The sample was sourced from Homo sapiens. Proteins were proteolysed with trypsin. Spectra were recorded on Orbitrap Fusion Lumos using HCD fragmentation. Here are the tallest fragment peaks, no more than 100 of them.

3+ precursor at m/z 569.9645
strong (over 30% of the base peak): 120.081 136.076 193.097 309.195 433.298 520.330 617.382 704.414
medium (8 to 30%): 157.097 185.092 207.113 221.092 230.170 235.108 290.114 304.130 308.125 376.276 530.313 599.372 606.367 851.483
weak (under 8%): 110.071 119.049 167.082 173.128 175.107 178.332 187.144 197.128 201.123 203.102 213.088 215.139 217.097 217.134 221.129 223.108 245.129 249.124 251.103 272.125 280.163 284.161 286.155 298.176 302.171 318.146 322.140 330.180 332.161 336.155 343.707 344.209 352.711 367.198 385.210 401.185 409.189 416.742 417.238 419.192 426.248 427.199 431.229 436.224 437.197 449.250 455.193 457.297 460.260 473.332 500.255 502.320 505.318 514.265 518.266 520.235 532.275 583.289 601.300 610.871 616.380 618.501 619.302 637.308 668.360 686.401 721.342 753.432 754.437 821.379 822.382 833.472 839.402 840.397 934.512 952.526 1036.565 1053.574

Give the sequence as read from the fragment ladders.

Precursor m/z = 569.9645, charge = 3+, neutral mass = 1706.872 Da.

y series, C-terminal end first, starting from the mass of water plus a proton (19.018):
y1 376.276: +357.258 = K(+229.16)
y2 433.298: +57.022 = G
y3 520.330: +87.032 = S
y4 617.382: +97.052 = P
y5 704.414: +87.032 = S
y6 851.483: +147.069 = F
y7 952.526: +101.043 = T
y8 1053.574: +101.048 = T
MH+ minus the last y ion: 654.30 = a gap, not read here

b series | from N-terminus | start H+ (1.007):
b2 221.092: +220.085 = a gap that could be G + Y
b3 308.125: +87.033 = S
b4 455.193: +147.068 = F

Between the cleavages of b 455.193 and y 1053.574, by the precursor mass: 200.12 = a gap that could be L/I + S, or T + V

Combined: <220.085>SF<200.12>TTFSPSGK(tmt). These steps give only the mass of each gap.

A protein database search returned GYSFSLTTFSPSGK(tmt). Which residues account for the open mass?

220.085 Da is GY, whose residues add up to 220.085.
200.12 Da is SL, whose residues add up to 200.116.
Calculated mass 1706.872 Da; observed 1706.872 Da.

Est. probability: 99%
Assignments: [(617.382, "y4"), (520.330, "y3"), (193.097, "a2"), (433.298, "y2"), (120.081, "F immonium"), (309.195, "y4(2+)"), (136.076, "Y immonium"), (704.414, "y5"), (376.276, "y1"), (230.170, "whole tag"), (207.113, "internal-SF-CO"), (185.092, "internal-SP"), (157.097, "internal-SP-CO"), (851.483, "y6"), (235.108, "internal-SF"), (221.092, "b2"), (304.130, "internal-SFS-H2O"), (290.114, "b3-H2O"), (308.125, "b3"), (599.372, "y4-H2O"), (502.320, "y3-H2O"), (221.129, "internal-TF-CO"), (173.128, "internal-SL-CO"), (417.238, "y6-H2O(2+)"), (332.161, "internal-FSP"), (352.711, "y5(2+)"), (322.140, "internal-SFS"), (284.161, "internal-SLT-H2O"), (952.526, "y7"), (249.124, "internal-TF"), (833.472, "y6-H2O"), (201.123, "internal-SL"), (426.248, "y6(2+)"), (686.401, "y5-H2O"), (1053.574, "y8"), (217.097, "internal-SF-H2O"), (318.146, "internal-TFS-H2O"), (455.193, "b4"), (343.707, "y5-H2O(2+)"), (203.102, "internal-TT"), (302.171, "internal-SLT"), (336.155, "internal-TFS"), (419.192, "internal-FSPS"), (167.082, "internal-SP-H2O"), (215.139, "internal-LT"), (223.108, "internal-YS-CO"), (187.144, "internal-LT-CO"), (251.103, "internal-YS"), (197.128, "internal-LT-H2O"), (175.107, "internal-TT-CO"), (839.402, "b8-H2O"), (934.512, "y7-H2O"), (272.125, "internal-SPS"), (427.199, "a4")]